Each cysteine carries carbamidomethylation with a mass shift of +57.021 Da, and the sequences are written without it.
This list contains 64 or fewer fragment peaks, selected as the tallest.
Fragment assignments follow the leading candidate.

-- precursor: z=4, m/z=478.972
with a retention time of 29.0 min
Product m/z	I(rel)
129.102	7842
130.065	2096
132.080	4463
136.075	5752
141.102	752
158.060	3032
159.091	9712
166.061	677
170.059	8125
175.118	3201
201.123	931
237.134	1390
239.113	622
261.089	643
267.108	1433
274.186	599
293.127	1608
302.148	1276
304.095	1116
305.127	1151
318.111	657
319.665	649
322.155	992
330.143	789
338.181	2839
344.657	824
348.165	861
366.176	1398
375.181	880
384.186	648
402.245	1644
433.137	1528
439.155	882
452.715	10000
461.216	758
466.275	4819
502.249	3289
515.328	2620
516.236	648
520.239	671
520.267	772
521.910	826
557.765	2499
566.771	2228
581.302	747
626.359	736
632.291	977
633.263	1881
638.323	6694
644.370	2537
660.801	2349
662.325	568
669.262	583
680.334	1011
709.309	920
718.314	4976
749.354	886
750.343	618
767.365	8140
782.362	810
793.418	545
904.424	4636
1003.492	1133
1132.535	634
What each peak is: 175.118 is y1 | 338.181 is y2 | 466.275 is y3 | 581.302 is y4 | 638.323 is y5 | 319.665 is y5(2+) | 767.365 is y6 | 384.186 is y6(2+) | 904.424 is y7 | 452.715 is y7(2+) | 302.148 is y7(3+) | 1003.492 is y8 | 502.249 is y8(2+) | 1132.535 is y9 | 566.771 is y9(2+) | 632.291 is y10(2+) | 660.801 is y11(2+) | 718.314 is y12(2+) | 782.362 is y13(2+) | 521.910 is y13(3+) | 749.354 is y6-H2O | 750.343 is y6-NH3 | 375.181 is y6-H2O(2+) | 557.765 is y9-H2O(2+) | 709.309 is y12-H2O(2+) | 461.216 is b3-NH3 | 633.263 is b5-NH3 | 322.155 is a2 | 237.134 is internal-VH | 239.113 is internal-HE-CO | 261.089 is internal-ME | 267.108 is internal-HE | 304.095 is internal-DGM | 318.111 is internal-GME | 348.165 is internal-EVH-H2O | 366.176 is internal-EVH | 433.137 is internal-DGME | 439.155 is internal-HEGD | 136.075 is imm Y | 159.091 is imm W
What it could be:
#1 WYKDGMEVHEGDKYR [99%]
Modified residues: none; Chemical formula: C85H121N23O26S; Matched intensity: 68%; Bond coverage: 13 of 14; Protein's organism: Homo sapiens; Order taken from the database: W1-Y2

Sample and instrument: Sampled organism(s): Homo sapiens. Proteolysis: trypsin. Fragment ions were generated by HCD.